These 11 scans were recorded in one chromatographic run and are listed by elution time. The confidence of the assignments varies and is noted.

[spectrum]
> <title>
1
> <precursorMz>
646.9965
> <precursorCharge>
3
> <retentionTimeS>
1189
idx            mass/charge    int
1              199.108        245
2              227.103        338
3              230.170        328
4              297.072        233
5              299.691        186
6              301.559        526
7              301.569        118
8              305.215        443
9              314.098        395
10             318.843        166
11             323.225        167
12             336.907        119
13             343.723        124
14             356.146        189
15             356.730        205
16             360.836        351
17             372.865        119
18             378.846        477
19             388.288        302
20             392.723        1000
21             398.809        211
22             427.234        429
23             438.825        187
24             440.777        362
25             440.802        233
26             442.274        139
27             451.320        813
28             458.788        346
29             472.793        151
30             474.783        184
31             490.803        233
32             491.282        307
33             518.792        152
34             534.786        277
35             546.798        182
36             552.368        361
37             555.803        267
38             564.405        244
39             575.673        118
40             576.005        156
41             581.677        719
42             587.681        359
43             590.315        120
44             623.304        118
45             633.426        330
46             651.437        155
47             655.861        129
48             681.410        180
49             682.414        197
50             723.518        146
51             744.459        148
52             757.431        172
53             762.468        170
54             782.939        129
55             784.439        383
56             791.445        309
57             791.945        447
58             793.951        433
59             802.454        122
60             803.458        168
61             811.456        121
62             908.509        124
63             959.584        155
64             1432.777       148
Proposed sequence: not identified

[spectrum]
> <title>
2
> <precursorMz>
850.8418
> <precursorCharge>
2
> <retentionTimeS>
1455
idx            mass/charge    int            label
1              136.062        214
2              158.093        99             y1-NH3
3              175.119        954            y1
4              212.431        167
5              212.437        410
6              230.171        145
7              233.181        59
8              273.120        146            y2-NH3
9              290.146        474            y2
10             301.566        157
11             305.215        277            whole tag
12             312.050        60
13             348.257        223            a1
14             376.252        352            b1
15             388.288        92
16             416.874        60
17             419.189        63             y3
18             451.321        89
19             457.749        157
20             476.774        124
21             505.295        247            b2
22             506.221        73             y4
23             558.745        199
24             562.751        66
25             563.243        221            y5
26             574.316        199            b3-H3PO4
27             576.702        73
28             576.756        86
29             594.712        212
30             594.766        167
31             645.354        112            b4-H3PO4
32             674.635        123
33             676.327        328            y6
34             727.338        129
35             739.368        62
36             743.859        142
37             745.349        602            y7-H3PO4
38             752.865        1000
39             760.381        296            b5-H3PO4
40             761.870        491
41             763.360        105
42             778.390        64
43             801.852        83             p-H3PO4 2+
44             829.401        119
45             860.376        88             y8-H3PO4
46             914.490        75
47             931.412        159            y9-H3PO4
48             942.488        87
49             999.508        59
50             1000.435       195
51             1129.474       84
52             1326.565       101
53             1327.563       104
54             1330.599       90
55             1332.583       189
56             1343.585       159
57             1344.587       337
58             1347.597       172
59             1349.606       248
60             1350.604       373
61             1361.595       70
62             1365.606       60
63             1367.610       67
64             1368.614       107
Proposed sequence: (+304.21)-AES(+79.97)ADS(+79.97)LGSEDR - secure

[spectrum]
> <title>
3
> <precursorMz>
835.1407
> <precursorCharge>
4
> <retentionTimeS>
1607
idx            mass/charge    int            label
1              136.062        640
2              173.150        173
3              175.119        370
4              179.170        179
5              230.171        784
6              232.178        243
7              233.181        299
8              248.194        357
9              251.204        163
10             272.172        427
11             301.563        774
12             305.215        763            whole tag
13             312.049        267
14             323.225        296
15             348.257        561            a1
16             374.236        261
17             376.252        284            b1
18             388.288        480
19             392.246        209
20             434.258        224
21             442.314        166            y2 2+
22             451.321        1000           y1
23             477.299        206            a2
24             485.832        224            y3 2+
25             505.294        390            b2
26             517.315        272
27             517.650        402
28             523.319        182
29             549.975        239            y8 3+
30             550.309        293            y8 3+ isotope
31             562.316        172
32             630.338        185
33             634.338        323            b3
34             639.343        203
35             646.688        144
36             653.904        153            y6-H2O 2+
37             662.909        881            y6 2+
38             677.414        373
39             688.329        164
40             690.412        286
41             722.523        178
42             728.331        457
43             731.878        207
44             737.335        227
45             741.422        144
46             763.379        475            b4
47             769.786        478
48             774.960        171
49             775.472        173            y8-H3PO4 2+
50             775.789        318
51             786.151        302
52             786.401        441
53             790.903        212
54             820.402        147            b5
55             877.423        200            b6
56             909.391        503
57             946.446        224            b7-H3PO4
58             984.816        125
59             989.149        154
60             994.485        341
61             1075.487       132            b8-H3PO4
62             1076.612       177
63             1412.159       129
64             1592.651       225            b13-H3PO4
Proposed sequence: (+304.21)-AEEEGGS(+79.97)EEEGSDRS(+79.97)PQESK(+304.21)K(+304.21) - favoured; alternatively (+304.21)-AEEEGGSEEEGS(+79.97)DRS(+79.97)PQESK(+304.21)K(+304.21) - outside chance
These differ only in where the modification sits.

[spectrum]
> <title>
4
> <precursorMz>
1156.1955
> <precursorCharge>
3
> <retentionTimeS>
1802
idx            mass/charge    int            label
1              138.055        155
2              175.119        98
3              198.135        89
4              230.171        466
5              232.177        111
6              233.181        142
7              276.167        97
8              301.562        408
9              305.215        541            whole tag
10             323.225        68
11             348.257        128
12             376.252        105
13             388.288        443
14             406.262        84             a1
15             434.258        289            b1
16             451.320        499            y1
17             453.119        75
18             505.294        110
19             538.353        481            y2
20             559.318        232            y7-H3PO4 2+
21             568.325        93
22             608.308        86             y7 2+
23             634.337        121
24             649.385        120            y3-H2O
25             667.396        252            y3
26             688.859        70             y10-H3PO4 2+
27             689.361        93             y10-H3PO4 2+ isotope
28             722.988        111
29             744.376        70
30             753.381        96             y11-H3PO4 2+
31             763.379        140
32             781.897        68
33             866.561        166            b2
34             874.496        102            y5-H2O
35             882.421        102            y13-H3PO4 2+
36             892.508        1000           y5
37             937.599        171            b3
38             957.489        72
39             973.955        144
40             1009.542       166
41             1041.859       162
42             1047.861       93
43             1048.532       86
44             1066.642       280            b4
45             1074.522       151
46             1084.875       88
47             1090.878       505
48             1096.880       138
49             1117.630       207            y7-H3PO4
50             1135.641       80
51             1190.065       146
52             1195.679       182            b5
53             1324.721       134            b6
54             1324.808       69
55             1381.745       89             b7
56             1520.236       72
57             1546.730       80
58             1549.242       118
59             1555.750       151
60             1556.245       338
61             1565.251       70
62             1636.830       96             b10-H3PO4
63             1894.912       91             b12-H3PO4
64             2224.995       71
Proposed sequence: (+304.21)-EK(+304.21)AEEEGGS(+79.97)EEEGSDRS(+79.97)PQESK(+304.21) - secure

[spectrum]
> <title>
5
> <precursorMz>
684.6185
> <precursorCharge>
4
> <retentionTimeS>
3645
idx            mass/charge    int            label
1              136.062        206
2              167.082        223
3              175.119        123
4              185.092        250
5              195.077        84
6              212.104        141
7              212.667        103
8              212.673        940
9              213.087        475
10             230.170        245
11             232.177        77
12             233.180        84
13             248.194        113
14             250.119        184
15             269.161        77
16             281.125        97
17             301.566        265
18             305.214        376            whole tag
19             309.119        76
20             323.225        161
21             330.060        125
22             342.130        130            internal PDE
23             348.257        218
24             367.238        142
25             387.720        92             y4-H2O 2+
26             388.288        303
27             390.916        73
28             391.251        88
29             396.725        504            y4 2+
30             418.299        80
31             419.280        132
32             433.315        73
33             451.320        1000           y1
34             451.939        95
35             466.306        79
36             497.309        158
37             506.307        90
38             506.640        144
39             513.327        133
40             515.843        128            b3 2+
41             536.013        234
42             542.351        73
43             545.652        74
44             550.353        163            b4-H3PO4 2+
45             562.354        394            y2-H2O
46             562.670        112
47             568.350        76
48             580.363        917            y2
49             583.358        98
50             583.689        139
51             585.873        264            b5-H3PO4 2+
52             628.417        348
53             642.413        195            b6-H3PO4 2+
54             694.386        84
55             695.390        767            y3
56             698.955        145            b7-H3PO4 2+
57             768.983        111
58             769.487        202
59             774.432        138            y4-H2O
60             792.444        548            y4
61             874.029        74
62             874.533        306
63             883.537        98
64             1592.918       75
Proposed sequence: (+304.21)-RK(+304.21)HS(+79.97)AILAS(+79.97)PNPDEK(+304.21) - secure

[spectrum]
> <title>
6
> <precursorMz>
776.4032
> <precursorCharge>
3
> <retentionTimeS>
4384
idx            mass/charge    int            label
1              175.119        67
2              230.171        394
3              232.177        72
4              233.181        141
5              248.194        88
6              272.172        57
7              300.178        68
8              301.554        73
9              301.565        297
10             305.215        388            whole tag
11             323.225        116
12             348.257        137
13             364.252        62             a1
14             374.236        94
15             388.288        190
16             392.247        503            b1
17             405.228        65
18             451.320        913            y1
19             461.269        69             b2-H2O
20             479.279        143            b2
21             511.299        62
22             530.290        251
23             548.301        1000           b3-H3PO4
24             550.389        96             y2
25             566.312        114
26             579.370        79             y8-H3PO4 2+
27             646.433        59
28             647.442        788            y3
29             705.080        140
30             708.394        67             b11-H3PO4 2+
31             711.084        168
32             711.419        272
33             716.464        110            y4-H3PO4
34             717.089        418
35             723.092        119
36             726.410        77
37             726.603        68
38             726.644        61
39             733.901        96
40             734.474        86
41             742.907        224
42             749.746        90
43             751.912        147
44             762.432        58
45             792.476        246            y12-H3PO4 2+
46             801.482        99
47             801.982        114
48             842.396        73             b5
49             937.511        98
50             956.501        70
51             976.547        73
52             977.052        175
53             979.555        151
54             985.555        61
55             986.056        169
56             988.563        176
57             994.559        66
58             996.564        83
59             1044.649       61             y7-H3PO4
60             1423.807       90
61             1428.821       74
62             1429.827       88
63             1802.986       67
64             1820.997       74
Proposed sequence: (+304.21)-SSS(+79.97)PVTELTARS(+79.97)PVK(+304.21) - uncertain; alternatively (+304.21)-SSS(+79.97)PVTELT(+79.97)ARSPVK(+304.21) - outside chance; alternatively (+304.21)-SSSPVT(+79.97)ELTARS(+79.97)PVK(+304.21) - outside chance; alternatively (+304.21)-SSSPVT(+79.97)ELT(+79.97)ARSPVK(+304.21) - outside chance
These differ only in where the modification sits.

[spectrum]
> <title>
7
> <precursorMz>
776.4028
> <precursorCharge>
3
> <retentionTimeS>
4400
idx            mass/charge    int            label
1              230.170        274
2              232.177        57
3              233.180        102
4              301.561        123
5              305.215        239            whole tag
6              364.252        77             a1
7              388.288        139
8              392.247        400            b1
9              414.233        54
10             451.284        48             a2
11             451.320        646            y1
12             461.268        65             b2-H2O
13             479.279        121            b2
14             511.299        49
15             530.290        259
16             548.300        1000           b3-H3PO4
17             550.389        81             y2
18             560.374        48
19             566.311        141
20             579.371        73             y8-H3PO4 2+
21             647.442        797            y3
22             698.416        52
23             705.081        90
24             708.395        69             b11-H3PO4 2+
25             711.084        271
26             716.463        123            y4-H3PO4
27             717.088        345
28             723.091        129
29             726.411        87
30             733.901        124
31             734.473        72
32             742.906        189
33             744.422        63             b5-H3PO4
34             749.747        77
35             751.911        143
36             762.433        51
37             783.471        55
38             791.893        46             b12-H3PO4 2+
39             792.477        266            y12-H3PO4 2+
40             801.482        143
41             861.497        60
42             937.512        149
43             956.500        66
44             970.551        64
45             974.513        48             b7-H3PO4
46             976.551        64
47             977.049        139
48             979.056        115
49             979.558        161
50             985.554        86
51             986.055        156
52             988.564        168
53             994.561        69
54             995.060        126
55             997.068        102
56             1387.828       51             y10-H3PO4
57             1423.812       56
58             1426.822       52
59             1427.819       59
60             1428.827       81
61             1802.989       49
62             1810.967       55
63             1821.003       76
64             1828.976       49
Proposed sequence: (+304.21)-SSS(+79.97)PVTELTARS(+79.97)PVK(+304.21) - uncertain; alternatively (+304.21)-SSSPVT(+79.97)ELTARS(+79.97)PVK(+304.21) - outside chance; alternatively (+304.21)-SSS(+79.97)PVTELT(+79.97)ARSPVK(+304.21) - outside chance
These differ only in where the modification sits.

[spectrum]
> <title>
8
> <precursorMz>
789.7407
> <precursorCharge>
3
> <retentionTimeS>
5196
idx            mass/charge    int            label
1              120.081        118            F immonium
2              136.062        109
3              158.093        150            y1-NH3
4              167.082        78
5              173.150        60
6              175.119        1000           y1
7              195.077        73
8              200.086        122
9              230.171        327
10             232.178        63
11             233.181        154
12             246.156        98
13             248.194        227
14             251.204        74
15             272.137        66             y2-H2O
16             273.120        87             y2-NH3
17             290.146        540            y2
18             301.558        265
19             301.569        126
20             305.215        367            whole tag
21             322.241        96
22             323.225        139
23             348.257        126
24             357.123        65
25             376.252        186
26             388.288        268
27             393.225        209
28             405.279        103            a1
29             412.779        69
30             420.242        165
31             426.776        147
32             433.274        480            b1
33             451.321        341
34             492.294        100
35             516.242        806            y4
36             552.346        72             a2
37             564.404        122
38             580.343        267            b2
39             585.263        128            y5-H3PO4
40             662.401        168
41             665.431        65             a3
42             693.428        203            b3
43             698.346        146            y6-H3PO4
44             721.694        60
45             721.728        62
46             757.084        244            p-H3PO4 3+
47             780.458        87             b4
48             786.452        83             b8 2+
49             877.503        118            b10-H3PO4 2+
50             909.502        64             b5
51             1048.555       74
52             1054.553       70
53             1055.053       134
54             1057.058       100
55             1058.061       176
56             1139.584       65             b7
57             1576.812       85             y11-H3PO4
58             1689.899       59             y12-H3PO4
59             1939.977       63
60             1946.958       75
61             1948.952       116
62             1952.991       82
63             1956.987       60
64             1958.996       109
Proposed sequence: (+304.21)-QFLSETEK(+304.21)LS(+79.97)PEDR - secure

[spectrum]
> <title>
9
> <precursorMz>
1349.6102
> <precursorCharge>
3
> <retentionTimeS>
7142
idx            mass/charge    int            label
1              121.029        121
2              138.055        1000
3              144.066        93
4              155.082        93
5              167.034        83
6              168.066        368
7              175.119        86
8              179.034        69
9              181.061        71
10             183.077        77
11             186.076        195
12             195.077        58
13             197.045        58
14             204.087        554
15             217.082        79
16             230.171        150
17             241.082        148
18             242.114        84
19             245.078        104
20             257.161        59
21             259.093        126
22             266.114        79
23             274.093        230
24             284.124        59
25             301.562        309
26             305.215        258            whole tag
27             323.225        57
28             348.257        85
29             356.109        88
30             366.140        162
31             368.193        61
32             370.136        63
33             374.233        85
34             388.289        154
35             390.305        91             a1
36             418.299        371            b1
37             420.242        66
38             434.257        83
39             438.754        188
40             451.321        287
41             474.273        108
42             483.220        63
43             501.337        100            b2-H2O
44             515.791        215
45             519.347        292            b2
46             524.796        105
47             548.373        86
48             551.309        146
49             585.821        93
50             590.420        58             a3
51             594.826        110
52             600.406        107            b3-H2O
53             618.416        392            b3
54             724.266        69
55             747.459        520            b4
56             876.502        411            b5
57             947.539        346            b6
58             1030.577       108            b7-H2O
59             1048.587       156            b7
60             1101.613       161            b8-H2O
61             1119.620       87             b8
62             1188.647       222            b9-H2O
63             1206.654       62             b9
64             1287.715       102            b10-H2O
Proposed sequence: (+304.21)-LTVEEATASVSEGGGLQGISM(+15.99)K(+304.21)DS(+79.97)DEEDEEDD - outside chance; alternatively (+304.21)-LTVEEATAS(+79.97)VSEGGGLQGISM(+15.99)K(+304.21)DSDEEDEEDD - outside chance; alternatively (+304.21)-LTVEEATASVSEGGGLQGIS(+79.97)M(+15.99)K(+304.21)DSDEEDEEDD - outside chance; alternatively (+304.21)-LTVEEATASVS(+79.97)EGGGLQGISM(+15.99)K(+304.21)DSDEEDEEDD - outside chance
These differ only in where the modification sits.

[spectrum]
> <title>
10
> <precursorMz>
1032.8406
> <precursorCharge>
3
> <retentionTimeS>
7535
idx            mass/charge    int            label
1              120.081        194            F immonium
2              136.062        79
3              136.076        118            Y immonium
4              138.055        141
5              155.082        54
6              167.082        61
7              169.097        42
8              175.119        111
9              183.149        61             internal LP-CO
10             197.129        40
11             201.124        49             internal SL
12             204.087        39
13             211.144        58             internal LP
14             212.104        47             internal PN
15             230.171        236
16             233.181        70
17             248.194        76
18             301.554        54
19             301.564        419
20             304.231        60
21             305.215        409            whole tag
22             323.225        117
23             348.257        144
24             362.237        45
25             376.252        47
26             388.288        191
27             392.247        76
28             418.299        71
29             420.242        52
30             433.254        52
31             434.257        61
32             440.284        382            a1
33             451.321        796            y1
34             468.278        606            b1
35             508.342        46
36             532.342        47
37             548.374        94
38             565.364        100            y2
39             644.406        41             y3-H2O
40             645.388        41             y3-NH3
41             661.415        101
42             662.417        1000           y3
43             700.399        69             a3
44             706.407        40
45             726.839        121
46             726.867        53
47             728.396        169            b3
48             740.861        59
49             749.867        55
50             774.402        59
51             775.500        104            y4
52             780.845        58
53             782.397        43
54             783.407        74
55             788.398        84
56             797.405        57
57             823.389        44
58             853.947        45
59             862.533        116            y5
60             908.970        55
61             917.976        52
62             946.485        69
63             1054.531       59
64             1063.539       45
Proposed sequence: (+304.21)-YPYS(+79.97)S(+79.97)RSQENILQGFSLPNK(+304.21) - outside chance; alternatively (+304.21)-YPYS(+79.97)SRS(+79.97)QENILQGFSLPNK(+304.21) - outside chance; alternatively (+304.21)-YPYSS(+79.97)RS(+79.97)QENILQGFSLPNK(+304.21) - outside chance
These differ only in where the modification sits.

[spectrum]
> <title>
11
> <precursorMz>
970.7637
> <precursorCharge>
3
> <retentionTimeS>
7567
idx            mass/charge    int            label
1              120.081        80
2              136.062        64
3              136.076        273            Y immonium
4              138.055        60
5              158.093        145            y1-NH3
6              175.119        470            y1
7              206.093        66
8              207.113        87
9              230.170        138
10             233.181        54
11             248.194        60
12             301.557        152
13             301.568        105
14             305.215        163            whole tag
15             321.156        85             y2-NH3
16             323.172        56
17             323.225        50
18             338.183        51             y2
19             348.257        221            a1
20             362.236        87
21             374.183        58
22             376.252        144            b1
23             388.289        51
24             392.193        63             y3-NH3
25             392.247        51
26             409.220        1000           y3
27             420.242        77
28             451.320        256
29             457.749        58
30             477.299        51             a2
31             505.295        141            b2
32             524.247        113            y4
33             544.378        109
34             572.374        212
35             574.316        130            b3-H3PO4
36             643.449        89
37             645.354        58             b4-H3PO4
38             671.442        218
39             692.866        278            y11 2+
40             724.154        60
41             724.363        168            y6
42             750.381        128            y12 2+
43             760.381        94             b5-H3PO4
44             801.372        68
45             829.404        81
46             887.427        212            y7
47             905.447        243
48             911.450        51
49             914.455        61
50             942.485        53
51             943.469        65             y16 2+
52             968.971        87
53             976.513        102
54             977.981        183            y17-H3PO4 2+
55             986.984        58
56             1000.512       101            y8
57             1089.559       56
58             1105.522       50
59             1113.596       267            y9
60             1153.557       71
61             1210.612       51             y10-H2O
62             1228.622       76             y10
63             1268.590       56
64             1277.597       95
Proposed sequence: (+304.21)-AES(+79.97)ADS(+79.97)LGSEDRDLLYSIDAYR - probable

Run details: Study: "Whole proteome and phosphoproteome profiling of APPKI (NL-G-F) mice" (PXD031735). The sample analysed here came from Mus musculus. Sample conditions: material: brain. The proteins had been digested by trypsin. MS2 spectra: HCD, acquired on Q Exactive HF.